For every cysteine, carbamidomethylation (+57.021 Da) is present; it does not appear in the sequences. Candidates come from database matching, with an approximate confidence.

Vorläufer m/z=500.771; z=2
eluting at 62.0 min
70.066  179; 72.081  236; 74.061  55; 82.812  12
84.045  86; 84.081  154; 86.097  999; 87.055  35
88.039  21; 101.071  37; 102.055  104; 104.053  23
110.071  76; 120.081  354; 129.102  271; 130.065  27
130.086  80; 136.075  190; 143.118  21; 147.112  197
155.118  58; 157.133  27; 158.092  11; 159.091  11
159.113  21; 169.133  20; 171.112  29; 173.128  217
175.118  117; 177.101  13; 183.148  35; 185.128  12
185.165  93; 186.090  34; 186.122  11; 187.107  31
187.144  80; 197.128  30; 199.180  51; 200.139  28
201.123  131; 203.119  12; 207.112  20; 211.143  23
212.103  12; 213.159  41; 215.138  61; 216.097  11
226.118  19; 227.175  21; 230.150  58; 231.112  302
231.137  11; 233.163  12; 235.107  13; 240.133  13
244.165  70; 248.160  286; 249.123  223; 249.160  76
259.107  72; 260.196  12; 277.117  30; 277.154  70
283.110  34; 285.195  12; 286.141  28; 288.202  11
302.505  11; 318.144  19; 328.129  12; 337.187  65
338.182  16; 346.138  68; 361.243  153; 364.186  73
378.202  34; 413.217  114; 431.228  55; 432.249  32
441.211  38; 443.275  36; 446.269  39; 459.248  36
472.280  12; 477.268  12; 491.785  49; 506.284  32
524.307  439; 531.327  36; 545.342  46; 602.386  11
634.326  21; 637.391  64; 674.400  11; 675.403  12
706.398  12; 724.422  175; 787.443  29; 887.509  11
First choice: EFSIYLTK
How sure: secure
Close rivals: n/a
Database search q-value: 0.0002
Measured neutral mass: 999.527 Da
Residues whose order the peaks leave open: E1-F2
Peak annotations:
74.061  imm T
84.045  imm E-H2O
84.081  imm K-NH3
86.097  imm L/I
102.055  a1
120.081  imm F
129.102  y1-H2O
130.086  y1-NH3
136.075  imm Y
147.112  y1
173.128  internal SI-CO
187.144  internal LT-CO
197.128  internal LT-H2O
201.123  internal SI
207.112  internal FS-CO
215.138  internal LT
230.150  y2-H2O
235.107  internal FS
248.160  y2
249.123  a2
249.160  internal IY-CO
259.107  b2-H2O
277.117  b2
277.154  internal IY
346.138  b3-H2O
361.243  y3
364.186  internal SIY
378.202  internal YLT
477.268  internal SIYL
524.307  y4
637.391  y5
724.422  y6

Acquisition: The sample analysed here came from Nasonia vitripennis. enzyme=trypsin. Mass spectrometer used: Q Exactive HF.